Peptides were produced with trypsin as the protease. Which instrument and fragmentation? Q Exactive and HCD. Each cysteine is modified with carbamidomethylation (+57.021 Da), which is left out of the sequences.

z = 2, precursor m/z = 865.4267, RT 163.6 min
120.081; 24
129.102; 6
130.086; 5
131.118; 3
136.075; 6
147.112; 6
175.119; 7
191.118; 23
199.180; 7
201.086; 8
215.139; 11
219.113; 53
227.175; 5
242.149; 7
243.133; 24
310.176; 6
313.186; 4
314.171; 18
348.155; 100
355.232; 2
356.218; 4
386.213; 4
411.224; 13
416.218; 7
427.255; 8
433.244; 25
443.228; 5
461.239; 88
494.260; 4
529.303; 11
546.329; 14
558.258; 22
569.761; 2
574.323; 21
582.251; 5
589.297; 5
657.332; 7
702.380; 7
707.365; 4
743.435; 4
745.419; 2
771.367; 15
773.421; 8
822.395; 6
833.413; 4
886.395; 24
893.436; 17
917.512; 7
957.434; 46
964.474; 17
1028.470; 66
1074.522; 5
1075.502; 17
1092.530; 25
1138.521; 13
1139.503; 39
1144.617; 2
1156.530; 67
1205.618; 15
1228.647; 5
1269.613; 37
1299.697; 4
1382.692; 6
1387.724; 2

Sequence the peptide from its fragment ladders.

Neutral precursor mass: 1728.839 Da, from m/z 865.4267 at charge 2+.

y ions, from the C-terminus, starting at water plus a proton (19.018):
y1 147.112: +128.094 = K
y2 310.176: +163.064 = Y
y3 411.224: +101.048 = T
y4 558.258: +147.034 = M(+15.99)
y5 657.332: +99.074 = V
y6 771.367: +114.035 = N
y7 886.395: +115.028 = D
y8 957.434: +71.039 = A
y9 1028.470: +71.036 = A
y10 1156.530: +128.060 = Q
y11 1269.613: +113.083 = L/I
y12 1382.692: +113.079 = L/I
Intact peptide (MH+) less the final y ion: 347.15 = an unassigned stretch

b series, N-terminal end first, starting from the mass of a proton (1.007):
b2 219.113: +218.106 = a gap (could be A + F, in either order)
b3 348.155: +129.042 = E
b4 461.239: +113.084 = L/I
b5 574.323: +113.084 = L/I
b6 702.380: +128.057 = Q
b7 773.421: +71.041 = A

Putting the steps together: <gap 218.106>ELLQAADNVM(+15.99)TYK. This is not a full sequence. Leu and Ile weigh the same, so both are written L.

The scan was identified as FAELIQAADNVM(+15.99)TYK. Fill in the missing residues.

218.106 Da is FA, whose residues add up to 218.106.
The peptide's calculated mass is 1728.839 Da.

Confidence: firm
Interpreted peaks: F immonium at 120.081; y(1)-18 at 129.102; y(1)-17 at 130.086; Y immonium at 136.075; y(1) at 147.112; a(2) at 191.118; internal LI-28 at 199.180; internal AE at 201.086; internal EL-28 at 215.139; b(2) at 219.113; internal LI at 227.175; internal IQ at 242.149; internal EL at 243.133; y(2) at 310.176; internal IQA at 313.186; internal AEL at 314.171; b(3) at 348.155; internal LIQ at 355.232; internal ELI at 356.218; y(3) at 411.224; internal AELI at 427.255; a(4) at 433.244; b(4)-18 at 443.228; b(4) at 461.239; y(4)-64 at 494.260; a(5) at 546.329; y(4) at 558.258; y(10)-18^2+ at 569.761; b(5) at 574.323; y(5) at 657.332; b(6) at 702.380; a(7) at 745.419; y(6) at 771.367; b(7) at 773.421; y(7)-64 at 822.395; y(7) at 886.395; y(8)-64 at 893.436; y(8) at 957.434; y(9)-64 at 964.474; y(9) at 1028.470; y(10)-64 at 1092.530; y(10)-18 at 1138.521; y(10)-17 at 1139.503; y(10) at 1156.530; y(11)-64 at 1205.618; y(11) at 1269.613; y(12) at 1382.692